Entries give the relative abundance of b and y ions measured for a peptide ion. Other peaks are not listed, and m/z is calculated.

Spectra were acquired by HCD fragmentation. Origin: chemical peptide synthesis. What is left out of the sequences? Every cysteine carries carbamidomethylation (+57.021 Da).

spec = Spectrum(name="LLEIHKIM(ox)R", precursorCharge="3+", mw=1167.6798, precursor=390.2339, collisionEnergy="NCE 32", peaks=[(175.119, 26, "y1"), (227.175, 12, "b2"), (282.170, 3, "y4(2+)"), (322.154, 8, "y2"), (350.700, 100, "y5(2+)"), (356.218, 4, "b3"), (407.242, 25, "y6(2+)"), (435.238, 42, "y3"), (471.763, 19, "y7(2+)"), (528.305, 28, "y8(2+)"), (563.333, 58, "y4"), (700.392, 25, "y5"), (734.456, 2, "b6"), (813.476, 5, "y6")])

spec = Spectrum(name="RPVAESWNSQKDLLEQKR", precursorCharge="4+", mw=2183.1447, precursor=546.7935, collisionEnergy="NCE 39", peaks=[(175.119, 100, "y1"), (254.161, 6, "b2"), (303.214, 7, "y2"), (320.674, 3, "b6(2+)"), (353.230, 10, "b3"), (393.745, 3, "y6(2+)"), (424.267, 16, "b4"), (431.272, 17, "y3"), (515.306, 5, "y8(2+)"), (553.309, 25, "b5"), (560.315, 30, "y4"), (622.852, 6, "y10(2+)"), (640.341, 40, "b6"), (673.399, 17, "y5"), (679.873, 6, "y11(2+)"), (699.842, 10, "b12(2+)"), (756.384, 4, "b13(2+)"), (786.483, 14, "y6"), (826.421, 8, "b7"), (901.510, 18, "y7"), (1029.605, 10, "y8")])

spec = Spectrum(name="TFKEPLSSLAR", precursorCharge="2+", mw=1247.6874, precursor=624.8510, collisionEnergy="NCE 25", peaks=[(175.119, 4, "y1"), (249.123, 8, "b2"), (372.224, 1, "y7(2+)"), (377.218, 12, "b3"), (500.793, 61, "y9(2+)"), (506.261, 49, "b4"), (533.304, 2, "y5"), (574.327, 7, "y10(2+)"), (646.388, 2, "y6"), (743.441, 100, "y7"), (872.484, 44, "y8"), (1000.579, 18, "y9")])

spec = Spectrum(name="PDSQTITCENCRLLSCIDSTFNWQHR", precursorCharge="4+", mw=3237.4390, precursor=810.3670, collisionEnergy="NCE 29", peaks=[(175.119, 65, "y1"), (213.087, 100, "b2"), (300.119, 37, "b3"), (312.178, 38, "y2"), (313.662, 6, "y4(2+)"), (370.683, 16, "y5(2+)"), (428.178, 39, "b4"), (440.236, 38, "y3"), (444.217, 29, "y6(2+)"), (494.741, 11, "y7(2+)"), (529.225, 22, "b5"), (538.257, 28, "y8(2+)"), (595.771, 8, "y9(2+)"), (626.316, 60, "y4"), (642.309, 24, "b6"), (652.313, 6, "y10(2+)"), (731.806, 10, "b12(2+)"), (732.328, 18, "y11(2+)"), (740.359, 91, "y5"), (743.357, 8, "b7"), (775.844, 7, "y12(2+)"), (844.890, 25, "b14(2+)"), (866.386, 36, "y20(3+)"), (887.427, 81, "y6"), (888.928, 9, "y14(2+)"), (937.763, 7, "y22(3+)"), (966.979, 20, "y15(2+)"), (988.475, 44, "y7"), (1075.507, 64, "y8"), (1082.477, 12, "b18(2+)"), (1104.015, 9, "y17(2+)"), (1168.537, 12, "y18(2+)"), (1190.534, 53, "y9"), (1248.552, 12, "y19(2+)"), (1250.051, 15, "b21(2+)"), (1299.076, 27, "y20(2+)"), (1303.618, 9, "y10"), (1355.618, 10, "y21(2+)")])

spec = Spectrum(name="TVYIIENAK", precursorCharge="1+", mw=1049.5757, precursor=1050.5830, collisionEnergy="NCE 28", peaks=[(201.123, 13, "b2"), (218.150, 5, "y2"), (332.193, 37, "y3"), (364.187, 100, "b3"), (461.235, 56, "y4"), (477.271, 81, "b4"), (574.320, 62, "y5"), (590.355, 27, "b5"), (687.404, 22, "y6"), (719.397, 13, "b6"), (833.440, 15, "b7"), (850.467, 37, "y7"), (904.477, 29, "b8")])

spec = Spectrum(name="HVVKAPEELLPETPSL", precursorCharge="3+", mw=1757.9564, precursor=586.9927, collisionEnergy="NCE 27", peaks=[(110.071, 4, "H immonium"), (132.102, 5, "y1"), (219.134, 9, "y2"), (237.135, 14, "b2"), (316.187, 100, "y3"), (336.203, 3, "b3"), (381.219, 1, "b7(2+)"), (417.234, 6, "y4"), (445.740, 2, "b8(2+)"), (464.298, 1, "b4"), (502.282, 18, "b9(2+)"), (535.335, 4, "b5"), (558.824, 52, "b10(2+)"), (607.351, 4, "b11(2+)"), (643.330, 5, "y6"), (671.872, 23, "b12(2+)"), (722.396, 36, "b13(2+)"), (761.430, 1, "b7"), (814.438, 3, "b15(2+)"), (890.473, 2, "b8"), (1003.557, 5, "b9"), (1116.641, 46, "b10"), (1342.737, 1, "b12")])

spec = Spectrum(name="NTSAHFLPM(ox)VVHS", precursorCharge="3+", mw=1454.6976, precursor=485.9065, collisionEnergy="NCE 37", peaks=[(216.098, 14, "b2"), (243.109, 100, "y2"), (342.177, 24, "y3"), (343.171, 31, "y6(2+)"), (374.167, 3, "b4"), (441.246, 22, "y4"), (511.226, 14, "b5"), (541.776, 3, "y9(2+)"), (588.281, 14, "y5"), (658.294, 7, "b6"), (685.334, 39, "y6"), (771.378, 2, "b7"), (798.418, 7, "y7"), (945.486, 3, "y8")])

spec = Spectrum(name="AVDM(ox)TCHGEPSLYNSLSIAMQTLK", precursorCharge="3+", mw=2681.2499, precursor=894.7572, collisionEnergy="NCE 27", peaks=[(147.113, 16, "y1"), (171.113, 10, "b2"), (509.192, 11, "b9(2+)"), (601.234, 8, "b11(2+)"), (620.344, 28, "y5"), (657.776, 12, "b12(2+)"), (691.381, 47, "y6"), (739.308, 12, "b13(2+)"), (796.329, 16, "b14(2+)"), (804.465, 29, "y7"), (833.448, 21, "y15(2+)"), (839.845, 30, "b15(2+)"), (891.497, 100, "y8"), (995.009, 6, "y18(2+)"), (1004.581, 30, "y9"), (1017.376, 53, "b9"), (1091.613, 32, "y10"), (1205.656, 28, "y11"), (1314.545, 30, "b12"), (1368.719, 14, "y12"), (1477.609, 14, "b13")])

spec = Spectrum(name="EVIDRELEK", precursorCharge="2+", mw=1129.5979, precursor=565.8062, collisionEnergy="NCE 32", peaks=[(147.113, 61, "y1"), (229.118, 40, "b2"), (276.155, 22, "y2"), (337.695, 8, "y5(2+)"), (342.202, 2, "b3"), (371.690, 1, "b6(2+)"), (389.239, 10, "y3"), (395.209, 5, "y6(2+)"), (428.232, 1, "b7(2+)"), (451.751, 33, "y7(2+)"), (457.229, 3, "b4"), (501.285, 27, "y8(2+)"), (518.282, 4, "y4"), (613.330, 6, "b5"), (674.383, 23, "y5"), (742.373, 21, "b6"), (789.410, 45, "y6"), (855.457, 32, "b7"), (902.494, 100, "y7"), (984.500, 60, "b8"), (1001.563, 7, "y8")])